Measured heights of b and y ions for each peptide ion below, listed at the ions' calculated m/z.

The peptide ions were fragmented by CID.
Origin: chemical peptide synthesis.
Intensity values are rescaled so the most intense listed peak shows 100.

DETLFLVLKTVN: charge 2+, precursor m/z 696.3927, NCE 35
m=232.129;h=6 (y2)
m=333.177;h=12 (y3)
m=346.124;h=4 (b3)
m=459.209;h=14 (b4)
m=461.272;h=100 (y4)
m=467.292;h=2 (y8^2)
m=523.834;h=4 (y9^2)
m=530.308;h=12 (b9^2)
m=574.356;h=74 (y5)
m=580.832;h=20 (b10^2)
m=606.277;h=28 (b5)
m=630.366;h=44 (b11^2)
m=638.879;h=22 (y11^2)
m=673.424;h=58 (y6)
m=719.361;h=18 (b6)
m=786.508;h=28 (y7)
m=818.429;h=50 (b7)
m=931.513;h=84 (b8)
m=933.577;h=32 (y8)
m=1059.609;h=26 (b9)
m=1147.708;h=4 (y10)
m=1160.656;h=50 (b10)
m=1259.725;h=94 (b11)

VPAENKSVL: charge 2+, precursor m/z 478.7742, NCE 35
m=197.128;h=4 (b2)
m=231.170;h=1 (y2)
m=268.166;h=1 (b3)
m=320.177;h=1 (b6^2)
m=363.693;h=3 (b7^2)
m=380.714;h=2 (y7^2)
m=397.208;h=3 (b4)
m=413.227;h=19 (b8^2)
m=429.240;h=100 (y8^2)
m=446.297;h=5 (y4)
m=511.251;h=1 (b5)
m=560.340;h=4 (y5)
m=639.346;h=4 (b6)
m=689.383;h=3 (y6)
m=726.378;h=3 (b7)
m=760.420;h=17 (y7)
m=825.446;h=7 (b8)
m=857.473;h=4 (y8)

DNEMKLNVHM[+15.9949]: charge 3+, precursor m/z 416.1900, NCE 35
m=166.053;h=3 (y1)
m=201.594;h=3 (y3^2)
m=230.077;h=17 (b2)
m=258.615;h=4 (y4^2)
m=303.112;h=5 (y2)
m=315.157;h=6 (y5^2)
m=359.120;h=9 (b3)
m=366.173;h=5 (b6^2)
m=379.205;h=40 (y6^2)
m=402.181;h=22 (y3)
m=444.725;h=58 (y7^2)
m=472.729;h=6 (b8^2)
m=490.160;h=3 (b4)
m=509.246;h=100 (y8^2)
m=516.224;h=13 (y4)
m=541.258;h=6 (b9^2)
m=566.268;h=8 (y9^2)
m=629.308;h=3 (y5)

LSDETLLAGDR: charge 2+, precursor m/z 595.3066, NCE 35
m=175.119;h=5 (y1)
m=201.123;h=7 (b2)
m=290.146;h=8 (y2)
m=316.150;h=5 (b3)
m=347.167;h=70 (y3)
m=373.214;h=1 (y7^2)
m=418.204;h=99 (y4)
m=437.735;h=1 (y8^2)
m=445.193;h=14 (b4)
m=495.249;h=5 (y9^2)
m=531.289;h=100 (y5)
m=538.765;h=5 (y10^2)
m=546.241;h=18 (b5)
m=644.373;h=46 (y6)
m=659.325;h=43 (b6)
m=745.420;h=47 (y7)
m=772.409;h=50 (b7)
m=843.446;h=46 (b8)
m=874.463;h=15 (y8)
m=900.467;h=7 (b9)
m=989.490;h=43 (y9)
m=1015.494;h=7 (b10)
m=1076.522;h=10 (y10)

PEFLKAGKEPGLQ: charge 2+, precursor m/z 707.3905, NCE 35
m=227.103;h=10 (b2)
m=260.160;h=3 (y2)
m=317.182;h=2 (y3)
m=374.171;h=37 (b3)
m=414.235;h=61 (y4)
m=464.267;h=6 (y9^2)
m=487.255;h=23 (b4)
m=520.809;h=2 (y10^2)
m=543.277;h=7 (y5)
m=549.303;h=3 (b10^2)
m=577.814;h=7 (b11^2)
m=594.343;h=47 (y11^2)
m=615.350;h=30 (b5)
m=634.356;h=100 (b12^2)
m=658.864;h=12 (y12^2)
m=671.372;h=13 (y6)
m=686.387;h=28 (b6)
m=728.394;h=41 (y7)
m=743.409;h=9 (b7)
m=799.431;h=72 (y8)
m=871.504;h=16 (b8)
m=927.526;h=38 (y9)
m=1000.546;h=40 (b9)
m=1040.610;h=13 (y10)
m=1097.599;h=4 (b10)
m=1154.620;h=4 (b11)
m=1187.678;h=7 (y11)
m=1267.704;h=19 (b12)

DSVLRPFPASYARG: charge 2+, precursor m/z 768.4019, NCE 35
m=302.135;h=1 (b3)
m=456.751;h=2 (b8^2)
m=553.273;h=3 (y5)
m=571.320;h=6 (b5)
m=667.372;h=2 (y12^2)
m=710.888;h=100 (y13^2)
m=721.363;h=5 (y7)
m=730.886;h=7 (b13^2)
m=815.441;h=4 (b7)
m=868.431;h=1 (y8)
m=965.484;h=34 (y9)
m=983.531;h=2 (b9)
m=1070.563;h=3 (b10)
m=1233.626;h=2 (b11)
m=1304.663;h=2 (b12)

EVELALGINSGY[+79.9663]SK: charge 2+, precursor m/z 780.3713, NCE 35
m=234.145;h=2 (y2)
m=358.161;h=4 (b3)
m=453.192;h=13 (y8^2)
m=471.245;h=4 (b4)
m=477.174;h=12 (y3)
m=509.734;h=4 (y9^2)
m=534.196;h=8 (y4)
m=542.282;h=19 (b5)
m=545.252;h=2 (y10^2)
m=601.794;h=3 (y11^2)
m=621.228;h=15 (y5)
m=655.366;h=32 (b6)
m=666.316;h=10 (y12^2)
m=712.388;h=22 (b7)
m=715.850;h=6 (y13^2)
m=735.271;h=57 (y6)
m=825.472;h=20 (b8)
m=848.355;h=22 (y7)
m=905.376;h=100 (y8)
m=939.515;h=4 (b9)
m=1018.461;h=45 (y9)
m=1026.547;h=3 (b10)
m=1083.568;h=5 (b11)
m=1089.498;h=22 (y10)
m=1202.582;h=6 (y11)
m=1326.598;h=9 (b12)
m=1331.624;h=1 (y12)
m=1413.630;h=2 (b13)
m=1430.693;h=1 (y13)

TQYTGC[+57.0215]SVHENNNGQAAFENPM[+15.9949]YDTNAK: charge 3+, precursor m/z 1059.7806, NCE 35
m=332.193;h=2 (y3)
m=393.177;h=4 (b3)
m=433.241;h=7 (y4)
m=478.213;h=5 (y8^2)
m=494.225;h=2 (b4)
m=535.235;h=3 (y9^2)
m=548.267;h=9 (y5)
m=673.290;h=5 (y11^2)
m=708.809;h=3 (y12^2)
m=711.277;h=11 (b6)
m=744.327;h=7 (y13^2)
m=753.307;h=2 (b13^2)
m=781.818;h=3 (b14^2)
m=798.309;h=1 (b7)
m=808.357;h=5 (y14^2)
m=836.867;h=10 (y15^2)
m=845.847;h=17 (b15^2)
m=858.366;h=6 (y7)
m=881.366;h=24 (b16^2)
m=893.889;h=10 (y16^2)
m=897.377;h=2 (b8)
m=916.884;h=39 (b17^2)
m=950.910;h=3 (y17^2)
m=955.419;h=100 (y8)
m=990.419;h=27 (b18^2)
m=1007.932;h=3 (y18^2)
m=1034.436;h=6 (b9)
m=1069.462;h=35 (y9)
m=1072.453;h=2 (y19^2)
m=1111.961;h=55 (b20^2)
m=1140.982;h=18 (y20^2)
m=1160.488;h=2 (b21^2)
m=1163.479;h=5 (b10)
m=1190.517;h=4 (y21^2)
m=1198.505;h=48 (y10)
m=1234.033;h=13 (y22^2)
m=1277.521;h=6 (b11)
m=1314.048;h=6 (y23^2)
m=1315.537;h=11 (b23^2)
m=1342.559;h=20 (y24^2)
m=1345.573;h=70 (y11)
m=1373.051;h=10 (b24^2)
m=1391.564;h=8 (b12)
m=1393.083;h=34 (y25^2)
m=1416.610;h=40 (y12)
m=1423.574;h=6 (b25^2)
m=1474.614;h=57 (y26^2)
m=1480.596;h=6 (b26^2)
m=1487.647;h=24 (y13)
m=1505.607;h=7 (b13)
m=1516.115;h=4 (b27^2)
m=1562.629;h=3 (b14)
m=1615.706;h=2 (y14)
m=1672.727;h=3 (y15)
m=1690.687;h=7 (b15)
m=1761.724;h=3 (b16)
m=1832.762;h=5 (b17)